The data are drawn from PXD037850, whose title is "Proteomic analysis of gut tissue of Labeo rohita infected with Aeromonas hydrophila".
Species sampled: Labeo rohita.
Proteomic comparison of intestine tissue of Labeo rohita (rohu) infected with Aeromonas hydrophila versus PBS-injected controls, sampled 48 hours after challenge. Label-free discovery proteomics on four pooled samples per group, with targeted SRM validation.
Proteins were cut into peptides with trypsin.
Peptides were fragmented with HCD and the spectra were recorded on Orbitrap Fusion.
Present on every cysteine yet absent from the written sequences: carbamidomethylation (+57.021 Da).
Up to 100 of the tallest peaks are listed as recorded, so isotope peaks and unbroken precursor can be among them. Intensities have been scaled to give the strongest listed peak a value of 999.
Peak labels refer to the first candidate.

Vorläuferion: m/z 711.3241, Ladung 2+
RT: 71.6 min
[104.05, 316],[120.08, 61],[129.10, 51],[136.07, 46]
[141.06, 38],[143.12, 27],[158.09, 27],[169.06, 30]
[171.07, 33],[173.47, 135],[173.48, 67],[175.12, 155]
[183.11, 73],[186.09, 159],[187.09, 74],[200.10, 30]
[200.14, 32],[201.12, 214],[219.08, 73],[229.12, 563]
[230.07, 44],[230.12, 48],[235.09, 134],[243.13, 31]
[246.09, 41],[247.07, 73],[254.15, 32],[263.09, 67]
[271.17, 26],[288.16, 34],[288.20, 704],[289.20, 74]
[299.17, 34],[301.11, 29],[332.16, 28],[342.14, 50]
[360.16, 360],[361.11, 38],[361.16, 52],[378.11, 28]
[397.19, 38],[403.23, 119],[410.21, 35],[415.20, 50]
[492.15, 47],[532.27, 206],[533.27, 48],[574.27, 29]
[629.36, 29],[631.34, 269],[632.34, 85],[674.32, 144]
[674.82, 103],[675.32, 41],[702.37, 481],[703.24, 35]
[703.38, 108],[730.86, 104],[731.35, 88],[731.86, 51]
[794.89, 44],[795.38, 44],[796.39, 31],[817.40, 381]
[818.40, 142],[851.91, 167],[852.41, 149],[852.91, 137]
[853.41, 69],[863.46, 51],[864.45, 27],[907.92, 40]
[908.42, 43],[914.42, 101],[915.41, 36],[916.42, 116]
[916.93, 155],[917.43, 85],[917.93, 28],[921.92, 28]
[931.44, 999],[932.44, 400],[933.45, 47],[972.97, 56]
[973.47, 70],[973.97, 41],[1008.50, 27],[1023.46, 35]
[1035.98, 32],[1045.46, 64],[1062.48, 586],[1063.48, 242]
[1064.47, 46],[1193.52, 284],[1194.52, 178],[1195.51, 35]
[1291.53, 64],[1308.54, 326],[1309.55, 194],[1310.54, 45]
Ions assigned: imm M (104.05), y1-NH3 (158.09), y1 (175.12), a2 (201.12), int(DM-CO) (219.08), b2 (229.12), int(ND) (230.07), b2+i (230.12), int(MM-CO) (235.09), int(MN) (246.09), int(DM) (247.07), int(MM) (263.09), y2-NH3 (271.17), y2 (288.20), y2+i (289.20), int(NDA) (301.11), a3 (332.16), b3-H2O (342.14), b3 (360.16), int(MND) (361.11), b3+i (361.16), int(DMM) (378.11), y3 (403.23), int(DMMN) (492.15), y4 (532.27), y4+i (533.27), y5 (631.34), y5+i (632.34), y6 (702.37), b6-NH3 (703.24), y6+i (703.38), y7 (817.40), y7+i (818.40), y8-NH3 (914.42), y8 (931.44), y8+i (932.44), y8+2i (933.45), y9-NH3 (1045.46), y9 (1062.48), y9+i (1063.48), y10 (1193.52), y10+i (1194.52), y11-NH3 (1291.53), y11 (1308.54), y11+i (1309.55)
ID: IDMMNDAVEDLR (0.99)
PTMs: none; Molecular formula: C57H96N16O22S2; Monoisotopic mass: 1420.6327 Da; Error: +0.7 ppm; Share of listed intensity explained: 72%; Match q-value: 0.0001